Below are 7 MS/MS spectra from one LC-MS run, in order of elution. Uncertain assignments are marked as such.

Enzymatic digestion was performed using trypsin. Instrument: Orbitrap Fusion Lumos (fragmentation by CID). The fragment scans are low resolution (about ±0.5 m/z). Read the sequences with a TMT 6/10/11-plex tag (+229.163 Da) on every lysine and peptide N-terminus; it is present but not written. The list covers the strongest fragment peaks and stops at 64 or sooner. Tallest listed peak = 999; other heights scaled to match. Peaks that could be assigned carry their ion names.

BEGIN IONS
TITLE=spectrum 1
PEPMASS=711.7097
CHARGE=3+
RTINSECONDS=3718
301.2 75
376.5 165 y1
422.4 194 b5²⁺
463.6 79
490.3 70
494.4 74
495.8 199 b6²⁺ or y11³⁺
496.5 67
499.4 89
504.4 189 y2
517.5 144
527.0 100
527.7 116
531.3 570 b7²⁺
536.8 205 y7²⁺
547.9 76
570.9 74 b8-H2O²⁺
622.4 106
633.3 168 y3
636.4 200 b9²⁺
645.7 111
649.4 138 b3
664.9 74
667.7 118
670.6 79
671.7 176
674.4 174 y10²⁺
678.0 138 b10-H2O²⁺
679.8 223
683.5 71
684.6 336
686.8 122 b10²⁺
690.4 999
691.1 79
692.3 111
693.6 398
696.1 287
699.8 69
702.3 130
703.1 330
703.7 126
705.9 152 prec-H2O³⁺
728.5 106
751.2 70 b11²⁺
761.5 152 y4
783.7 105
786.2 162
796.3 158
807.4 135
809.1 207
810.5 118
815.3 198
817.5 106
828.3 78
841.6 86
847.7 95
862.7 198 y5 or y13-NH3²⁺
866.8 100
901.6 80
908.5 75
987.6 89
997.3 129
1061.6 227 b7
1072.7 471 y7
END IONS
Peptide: YQQHGM(ox)APLTQEQK, 0.99
Monoisotopic mass: 2132.1090 Da
Explained intensity: 36%
Stretches of unproven order: Y1-Q3, M6-A7, P8-L9

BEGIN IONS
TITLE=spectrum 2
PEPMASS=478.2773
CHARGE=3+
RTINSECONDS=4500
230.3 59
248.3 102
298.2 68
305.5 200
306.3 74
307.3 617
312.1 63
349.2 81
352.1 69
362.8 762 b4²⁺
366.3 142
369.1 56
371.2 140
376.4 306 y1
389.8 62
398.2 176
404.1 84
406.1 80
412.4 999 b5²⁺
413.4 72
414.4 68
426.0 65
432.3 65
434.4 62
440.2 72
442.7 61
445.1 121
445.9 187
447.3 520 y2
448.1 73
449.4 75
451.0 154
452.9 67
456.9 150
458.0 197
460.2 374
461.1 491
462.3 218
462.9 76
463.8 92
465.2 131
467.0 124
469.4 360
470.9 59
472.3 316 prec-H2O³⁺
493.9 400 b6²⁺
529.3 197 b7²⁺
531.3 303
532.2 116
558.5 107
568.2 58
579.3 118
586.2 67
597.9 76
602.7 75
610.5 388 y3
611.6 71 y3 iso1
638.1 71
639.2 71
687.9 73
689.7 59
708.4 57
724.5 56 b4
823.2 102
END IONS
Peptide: LHDEVYAK, 0.90
Monoisotopic mass: 1431.8128 Da
Explained intensity: 37%
Stretches of unproven order: L1-E4

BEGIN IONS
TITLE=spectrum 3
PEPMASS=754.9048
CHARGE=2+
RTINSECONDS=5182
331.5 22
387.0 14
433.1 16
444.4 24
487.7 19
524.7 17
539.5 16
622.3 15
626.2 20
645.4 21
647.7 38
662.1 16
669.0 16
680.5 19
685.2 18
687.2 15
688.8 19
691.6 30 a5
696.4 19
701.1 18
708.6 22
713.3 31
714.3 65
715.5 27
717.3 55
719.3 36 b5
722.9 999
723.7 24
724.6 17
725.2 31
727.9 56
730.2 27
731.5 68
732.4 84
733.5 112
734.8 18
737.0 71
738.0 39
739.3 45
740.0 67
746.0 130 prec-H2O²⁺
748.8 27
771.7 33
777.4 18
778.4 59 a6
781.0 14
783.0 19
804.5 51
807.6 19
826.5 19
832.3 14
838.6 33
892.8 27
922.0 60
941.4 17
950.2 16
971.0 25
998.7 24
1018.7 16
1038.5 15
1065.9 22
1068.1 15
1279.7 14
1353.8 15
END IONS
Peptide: TIAM(ox)GSSDGLRR, 0.45

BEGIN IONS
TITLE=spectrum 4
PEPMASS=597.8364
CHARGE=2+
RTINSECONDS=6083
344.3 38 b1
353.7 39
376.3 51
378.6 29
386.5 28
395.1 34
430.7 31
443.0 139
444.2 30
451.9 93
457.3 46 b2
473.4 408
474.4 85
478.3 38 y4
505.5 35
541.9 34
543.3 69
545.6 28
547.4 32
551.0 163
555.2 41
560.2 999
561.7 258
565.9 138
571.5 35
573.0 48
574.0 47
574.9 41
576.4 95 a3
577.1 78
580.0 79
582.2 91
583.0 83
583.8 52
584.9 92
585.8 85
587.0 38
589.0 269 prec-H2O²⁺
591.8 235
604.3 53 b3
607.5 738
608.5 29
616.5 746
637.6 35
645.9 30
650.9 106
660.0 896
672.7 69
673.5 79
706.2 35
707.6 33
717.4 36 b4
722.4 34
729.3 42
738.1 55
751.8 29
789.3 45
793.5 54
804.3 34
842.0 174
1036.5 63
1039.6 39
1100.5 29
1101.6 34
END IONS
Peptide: NLFLSSER, 0.90
Monoisotopic mass: 1193.6607 Da
Explained intensity: 7%
Stretches of unproven order: S5-R8

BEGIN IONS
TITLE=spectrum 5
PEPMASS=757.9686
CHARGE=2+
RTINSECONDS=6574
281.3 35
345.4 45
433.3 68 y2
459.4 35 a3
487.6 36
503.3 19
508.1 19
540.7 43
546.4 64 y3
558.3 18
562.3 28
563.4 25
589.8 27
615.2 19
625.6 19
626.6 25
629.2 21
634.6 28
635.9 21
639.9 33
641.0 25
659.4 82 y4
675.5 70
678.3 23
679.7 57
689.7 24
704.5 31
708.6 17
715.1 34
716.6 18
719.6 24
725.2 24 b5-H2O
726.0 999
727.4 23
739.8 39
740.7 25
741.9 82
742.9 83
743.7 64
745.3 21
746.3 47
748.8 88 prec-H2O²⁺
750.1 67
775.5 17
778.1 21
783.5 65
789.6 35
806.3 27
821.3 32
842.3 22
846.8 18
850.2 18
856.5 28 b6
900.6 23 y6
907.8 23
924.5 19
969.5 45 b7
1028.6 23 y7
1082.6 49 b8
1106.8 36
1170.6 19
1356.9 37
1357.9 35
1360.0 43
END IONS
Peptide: AGEQQIIIGK, 0.98
Monoisotopic mass: 1513.9234 Da
Explained intensity: 16%
Stretches of unproven order: A1-E3, Q5-I6, G9-K10

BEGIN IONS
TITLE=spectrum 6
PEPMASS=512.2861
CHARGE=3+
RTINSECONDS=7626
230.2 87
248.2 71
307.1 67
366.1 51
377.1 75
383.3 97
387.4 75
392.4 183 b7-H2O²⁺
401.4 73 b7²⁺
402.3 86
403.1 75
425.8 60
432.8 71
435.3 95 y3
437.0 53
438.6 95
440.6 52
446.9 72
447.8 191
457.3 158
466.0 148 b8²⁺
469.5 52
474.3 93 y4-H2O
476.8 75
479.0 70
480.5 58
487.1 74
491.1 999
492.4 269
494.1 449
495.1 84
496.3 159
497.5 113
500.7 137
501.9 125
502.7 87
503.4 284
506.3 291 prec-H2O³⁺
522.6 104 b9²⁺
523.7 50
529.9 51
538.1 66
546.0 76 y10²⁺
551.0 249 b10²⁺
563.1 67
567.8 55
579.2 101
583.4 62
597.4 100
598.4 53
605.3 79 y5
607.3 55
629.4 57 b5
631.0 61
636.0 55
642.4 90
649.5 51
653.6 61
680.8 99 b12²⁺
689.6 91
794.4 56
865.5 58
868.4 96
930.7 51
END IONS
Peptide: AGSALTAEIGLM(ox)R, 0.90
Monoisotopic mass: 1533.8388 Da
Explained intensity: 21%
Stretches of unproven order: A1-S3, A4-L5, T6-A7, L11-M12

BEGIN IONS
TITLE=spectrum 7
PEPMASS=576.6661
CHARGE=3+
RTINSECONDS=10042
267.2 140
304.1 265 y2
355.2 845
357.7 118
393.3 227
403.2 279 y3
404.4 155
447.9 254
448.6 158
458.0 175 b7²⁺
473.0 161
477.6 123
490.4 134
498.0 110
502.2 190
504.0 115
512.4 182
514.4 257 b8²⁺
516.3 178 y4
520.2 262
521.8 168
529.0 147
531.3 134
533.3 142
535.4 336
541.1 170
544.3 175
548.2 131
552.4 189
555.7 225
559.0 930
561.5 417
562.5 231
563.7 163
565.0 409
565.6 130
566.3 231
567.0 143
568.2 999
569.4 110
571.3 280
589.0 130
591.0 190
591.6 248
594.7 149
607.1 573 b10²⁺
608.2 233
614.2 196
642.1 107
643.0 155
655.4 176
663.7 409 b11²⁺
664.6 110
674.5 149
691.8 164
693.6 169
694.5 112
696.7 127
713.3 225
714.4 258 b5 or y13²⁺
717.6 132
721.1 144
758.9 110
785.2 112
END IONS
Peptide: AVTNVAELNALVER, 0.90
Monoisotopic mass: 1726.9780 Da
Explained intensity: 16%
Stretches of unproven order: A1-E7, N9-A10, E13-R14